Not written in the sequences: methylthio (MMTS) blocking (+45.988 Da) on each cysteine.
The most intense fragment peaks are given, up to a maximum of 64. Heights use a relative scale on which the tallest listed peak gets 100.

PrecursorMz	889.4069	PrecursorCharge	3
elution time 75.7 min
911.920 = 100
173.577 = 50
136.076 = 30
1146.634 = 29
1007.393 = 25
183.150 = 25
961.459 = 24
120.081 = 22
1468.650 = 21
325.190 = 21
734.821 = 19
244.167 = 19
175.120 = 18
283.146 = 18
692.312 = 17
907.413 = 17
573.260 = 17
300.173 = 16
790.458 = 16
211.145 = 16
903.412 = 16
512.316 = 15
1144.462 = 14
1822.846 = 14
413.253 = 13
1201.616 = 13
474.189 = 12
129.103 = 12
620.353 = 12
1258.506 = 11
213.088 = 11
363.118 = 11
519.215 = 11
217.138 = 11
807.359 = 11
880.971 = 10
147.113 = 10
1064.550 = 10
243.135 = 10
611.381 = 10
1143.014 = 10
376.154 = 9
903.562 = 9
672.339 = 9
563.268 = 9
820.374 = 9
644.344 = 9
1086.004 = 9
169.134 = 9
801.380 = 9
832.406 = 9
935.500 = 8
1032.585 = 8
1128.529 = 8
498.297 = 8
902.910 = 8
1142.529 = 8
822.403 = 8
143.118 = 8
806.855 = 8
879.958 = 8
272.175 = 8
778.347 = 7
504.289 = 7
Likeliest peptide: ATPLNCVVPLGSPLNHGCGTMYSSR (0.60)
Precursor neutral mass: 2665.199 Da
Explained peaks: 175.120 (y1), 1007.393 (y9), 734.821 (y13++), 911.920 (y17++), 902.910 (y17-H2O++), 325.190 (internal-PLN), 363.118 (internal-NCV), 136.076 (Imm-Y), 903.412 (y17-H2O++ isotope)

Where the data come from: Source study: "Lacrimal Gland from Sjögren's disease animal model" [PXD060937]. The sample material stems from Mus musculus. Sample details: material: lacrimal gland; strain: BALB/c; health: healthy control; time: 38 weeks of age; extract: urea lysate, S-Trap tryptic digest. Enzymatic digestion was performed using trypsin. How were the spectra acquired? On Orbitrap Fusion ETD, using HCD.